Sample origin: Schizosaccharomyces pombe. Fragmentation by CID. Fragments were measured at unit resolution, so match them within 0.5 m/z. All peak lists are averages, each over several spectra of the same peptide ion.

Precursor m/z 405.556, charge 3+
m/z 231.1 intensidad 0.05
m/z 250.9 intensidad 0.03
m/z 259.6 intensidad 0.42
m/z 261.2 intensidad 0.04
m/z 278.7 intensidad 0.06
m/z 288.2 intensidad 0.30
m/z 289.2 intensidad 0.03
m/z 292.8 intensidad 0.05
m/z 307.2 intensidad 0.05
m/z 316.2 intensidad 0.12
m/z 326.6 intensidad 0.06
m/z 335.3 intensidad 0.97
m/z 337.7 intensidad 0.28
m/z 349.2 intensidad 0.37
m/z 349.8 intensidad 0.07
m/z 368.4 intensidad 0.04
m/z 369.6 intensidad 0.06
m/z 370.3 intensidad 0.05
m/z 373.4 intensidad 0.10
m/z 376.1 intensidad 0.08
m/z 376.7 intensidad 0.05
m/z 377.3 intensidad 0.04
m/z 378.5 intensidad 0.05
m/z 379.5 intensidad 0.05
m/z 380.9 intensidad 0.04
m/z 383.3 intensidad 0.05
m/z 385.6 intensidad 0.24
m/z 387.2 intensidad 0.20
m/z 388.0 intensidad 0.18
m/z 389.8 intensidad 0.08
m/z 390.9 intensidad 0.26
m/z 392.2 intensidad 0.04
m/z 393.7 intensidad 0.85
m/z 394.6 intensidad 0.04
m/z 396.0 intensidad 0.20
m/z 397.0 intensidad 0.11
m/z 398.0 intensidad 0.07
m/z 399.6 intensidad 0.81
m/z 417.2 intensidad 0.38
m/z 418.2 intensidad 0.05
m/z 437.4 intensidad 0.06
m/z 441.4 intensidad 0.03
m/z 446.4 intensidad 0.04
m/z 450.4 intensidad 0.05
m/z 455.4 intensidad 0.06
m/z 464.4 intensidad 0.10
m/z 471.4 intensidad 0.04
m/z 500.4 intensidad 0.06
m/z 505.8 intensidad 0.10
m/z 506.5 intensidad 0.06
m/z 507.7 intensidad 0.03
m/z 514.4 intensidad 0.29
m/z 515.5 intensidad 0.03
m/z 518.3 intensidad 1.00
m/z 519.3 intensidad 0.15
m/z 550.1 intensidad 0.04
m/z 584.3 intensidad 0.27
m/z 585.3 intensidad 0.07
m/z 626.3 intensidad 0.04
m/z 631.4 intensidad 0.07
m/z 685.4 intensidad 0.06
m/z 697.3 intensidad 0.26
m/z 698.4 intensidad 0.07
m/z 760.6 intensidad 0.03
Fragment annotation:
- y2, 288.2
- y3, 417.2
- y4, 518.3
- y4(2+), 259.6
- y5, 631.4
- y5(2+), 316.2
- y6(2+), 389.8
- b5, 584.3
- b6, 697.3
- b6(2+), 349.2
- b8(2+), 464.4
- y8-H2O(2+), 505.8
- b7-H2O(2+), 390.9
- y3 isotope, 418.2
- y4 isotope, 519.3
- b5 isotope, 585.3
- b6 isotope, 698.4
Hits:
1. ADHIFITEIR, 99%
Modifications: none; Molecular formula: C55H87N15O16; Theoretical neutral mass: 1213.6455 Da; Matched intensity: 40%; From protein: GMP synthase [glutamine-hydrolyzing] (gua2, Q9P772); Location: 440-449; Protein's organism: Schizosaccharomyces pombe